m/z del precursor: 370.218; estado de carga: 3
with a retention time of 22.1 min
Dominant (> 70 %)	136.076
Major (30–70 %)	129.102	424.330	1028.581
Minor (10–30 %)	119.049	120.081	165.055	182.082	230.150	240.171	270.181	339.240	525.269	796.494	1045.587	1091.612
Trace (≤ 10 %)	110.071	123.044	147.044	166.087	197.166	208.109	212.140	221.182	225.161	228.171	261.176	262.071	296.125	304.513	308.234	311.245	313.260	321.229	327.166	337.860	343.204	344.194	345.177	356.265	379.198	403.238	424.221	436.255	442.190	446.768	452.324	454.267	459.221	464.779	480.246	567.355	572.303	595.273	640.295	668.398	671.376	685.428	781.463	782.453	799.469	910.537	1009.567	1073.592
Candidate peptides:
#1 KKVLDTKNY: firm, 99%
Modifications: none
Elemental formula: C50H85N13O15
Monoisotopic mass: 1107.6288 Da
Explained intensity: 48%
Bonds covered: 7 of 8
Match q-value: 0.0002
Organism: Homo sapiens
Precursor neutral mass: 1107.632 Da
Stretches of unproven order: none
Ions assigned:
136.076 Y immonium
129.102 b2^2+
182.082 y1
230.150 int. TK
796.494 b7-17
339.240 b3-17
240.171 b2-17
525.269 y4
910.537 b8-17
640.295 y5
424.221 y3
296.125 y2
452.324 b4-17
685.428 b6
459.221 int. DTKN
345.177 int. DTK
327.166 int. DTK-18
668.398 b6-17
567.355 b5-17
212.140 int. TK-18
356.265 b3
344.194 int. TKN
228.171 int. KV

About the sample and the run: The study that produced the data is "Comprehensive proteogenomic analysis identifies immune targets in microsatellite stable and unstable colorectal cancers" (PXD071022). Origin (species): Homo sapiens. The sample: material: primary tumor tissue (colon); clinical group: colorectal adenocarcinoma; extract: HLA class I peptides (W6/32 immunoprecipitation). The peptides under study were measured in the absence of a protease digestion step. The peptides were measured on Orbitrap Ascend.